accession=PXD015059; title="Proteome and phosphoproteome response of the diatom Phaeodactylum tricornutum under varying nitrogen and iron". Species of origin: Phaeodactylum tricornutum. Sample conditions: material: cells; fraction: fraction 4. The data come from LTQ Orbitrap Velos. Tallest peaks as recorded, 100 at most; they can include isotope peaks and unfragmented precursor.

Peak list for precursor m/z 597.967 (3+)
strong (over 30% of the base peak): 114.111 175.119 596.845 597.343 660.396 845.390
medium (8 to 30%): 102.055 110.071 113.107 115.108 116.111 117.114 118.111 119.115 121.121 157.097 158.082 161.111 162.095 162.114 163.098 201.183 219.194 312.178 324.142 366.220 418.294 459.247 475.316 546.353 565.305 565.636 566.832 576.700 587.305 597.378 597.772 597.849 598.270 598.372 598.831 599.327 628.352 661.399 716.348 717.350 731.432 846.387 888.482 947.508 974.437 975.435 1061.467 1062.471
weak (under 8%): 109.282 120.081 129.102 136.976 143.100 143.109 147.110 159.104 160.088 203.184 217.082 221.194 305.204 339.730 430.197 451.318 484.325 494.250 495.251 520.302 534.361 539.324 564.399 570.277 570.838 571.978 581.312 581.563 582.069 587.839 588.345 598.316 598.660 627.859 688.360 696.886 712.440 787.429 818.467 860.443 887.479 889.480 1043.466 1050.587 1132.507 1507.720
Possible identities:
  [iTRAQ8plex]-LGANASEEEQFHR: secure, 99%
Modifications: an iTRAQ 8-plex tag on the N-terminus
Elemental formula: C69[13C]7H118N23[15N]O26
Cleavages seen: 12 of 12
Observed mass: 1790.879 Da
Stretches of unproven order: none
Annotation:
mz,ion
102.06,immonium E
110.07,immonium H
113.11,reporter ion
114.11,reporter ion
115.11,reporter ion
116.11,reporter ion
117.11,reporter ion
118.11,reporter ion
119.12,reporter ion
121.12,reporter ion
175.12,y1
312.18,y2
418.29,b1
459.25,y3
475.32,b2
546.35,b3
570.28,y4-NH3
587.31,y4
660.40,b4
661.40,b4 13C
716.35,y5
717.35,y5 13C
731.43,b5
818.47,b6
845.39,y6
846.39,y6 13C
947.51,b7
974.44,y7
975.44,y7 13C
1043.47,y8-H2O
1061.47,y8
1062.47,y8 13C
1132.51,y9